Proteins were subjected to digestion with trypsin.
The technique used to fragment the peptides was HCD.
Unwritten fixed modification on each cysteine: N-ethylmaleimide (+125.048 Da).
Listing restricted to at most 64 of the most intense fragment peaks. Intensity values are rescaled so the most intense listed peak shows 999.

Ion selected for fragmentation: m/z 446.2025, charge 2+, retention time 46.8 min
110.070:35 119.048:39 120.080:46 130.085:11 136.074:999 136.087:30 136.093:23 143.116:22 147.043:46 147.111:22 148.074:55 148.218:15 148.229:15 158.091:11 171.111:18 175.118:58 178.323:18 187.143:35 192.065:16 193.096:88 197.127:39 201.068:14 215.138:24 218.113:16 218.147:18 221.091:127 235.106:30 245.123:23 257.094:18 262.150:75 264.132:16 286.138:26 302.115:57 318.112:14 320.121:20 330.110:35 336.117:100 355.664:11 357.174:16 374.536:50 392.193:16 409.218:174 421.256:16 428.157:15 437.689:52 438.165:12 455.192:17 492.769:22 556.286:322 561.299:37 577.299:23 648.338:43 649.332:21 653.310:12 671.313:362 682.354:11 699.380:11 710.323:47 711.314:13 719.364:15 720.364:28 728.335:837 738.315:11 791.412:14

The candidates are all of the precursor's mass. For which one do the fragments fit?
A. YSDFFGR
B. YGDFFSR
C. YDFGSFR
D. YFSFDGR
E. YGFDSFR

Candidate B, YGDFFSR. Matching the b and y ions to the spectrum gives 2 for A, 8 for B, 3 for C, 2 for D and 5 for E.

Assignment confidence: near certain
Matched peaks:
- 175.118: y1
- 262.150: y2
- 409.218: y3
- 556.286: y4
- 671.313: y5
- 728.335: y6
- 221.091: b2
- 336.117: b3
- 158.091: y1-NH3
- 245.123: y2-NH3
- 392.193: y3-NH3
- 710.323: y6-H2O
- 711.314: y6-NH3
- 355.664: y6-H2O 2+
- 193.096: a2
- 437.689: precursor-NH3 2+
- 235.106: int(FS)
- 320.121: int(GDF)
- 120.080: immonium F
- 136.074: immonium Y